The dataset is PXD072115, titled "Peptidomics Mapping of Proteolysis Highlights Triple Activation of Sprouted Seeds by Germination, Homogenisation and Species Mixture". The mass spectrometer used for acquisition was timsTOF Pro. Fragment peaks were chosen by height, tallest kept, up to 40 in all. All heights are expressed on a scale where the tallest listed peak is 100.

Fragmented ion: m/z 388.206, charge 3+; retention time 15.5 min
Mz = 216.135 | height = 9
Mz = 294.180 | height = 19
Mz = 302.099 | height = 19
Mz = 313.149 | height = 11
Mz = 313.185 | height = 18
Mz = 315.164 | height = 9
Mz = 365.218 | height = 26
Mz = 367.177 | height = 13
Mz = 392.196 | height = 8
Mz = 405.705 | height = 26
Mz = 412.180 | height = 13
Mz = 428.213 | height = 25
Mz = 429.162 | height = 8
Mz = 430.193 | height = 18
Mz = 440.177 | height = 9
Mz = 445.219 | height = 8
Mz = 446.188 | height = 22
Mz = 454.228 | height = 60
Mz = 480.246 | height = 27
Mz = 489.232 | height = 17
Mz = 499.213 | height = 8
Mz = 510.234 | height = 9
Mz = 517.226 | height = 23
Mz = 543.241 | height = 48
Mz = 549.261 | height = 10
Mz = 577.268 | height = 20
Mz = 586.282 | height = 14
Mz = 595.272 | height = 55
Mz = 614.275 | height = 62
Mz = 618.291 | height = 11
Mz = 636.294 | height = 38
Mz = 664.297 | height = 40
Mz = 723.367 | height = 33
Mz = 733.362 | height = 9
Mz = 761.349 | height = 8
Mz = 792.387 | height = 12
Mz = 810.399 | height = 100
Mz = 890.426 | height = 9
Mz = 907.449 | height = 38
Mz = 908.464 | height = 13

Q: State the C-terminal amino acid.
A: Residue: lysine (K).

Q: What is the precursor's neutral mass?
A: Applying (m/z − 1.00728) × 3 yields 1161.596 Da.

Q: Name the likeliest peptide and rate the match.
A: VGVPSKDDAFK (confident)

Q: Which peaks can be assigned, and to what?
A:
216.14: int SK
294.18: y2
302.10: int DDA
313.19: int PSK
365.22: y3
405.71: y7 2+
428.21: int PSKD
430.19: int KDDA
445.22: y8-H2O 2+
446.19: int SKDD
454.23: y8 2+
480.25: y4
543.24: int PSKDD
577.27: y5-H2O
595.27: y5
614.28: int PSKDDA
723.37: y6
792.39: y7-H2O
810.40: y7
890.43: y8-NH3
907.45: y8

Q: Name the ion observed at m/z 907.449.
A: The peak at m/z 907.449 comes from y8, that is, the last 8 residues (PSKDDAFK), charge 1+.

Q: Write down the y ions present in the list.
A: y2, y3, y4, y5, y6, y7 and y8.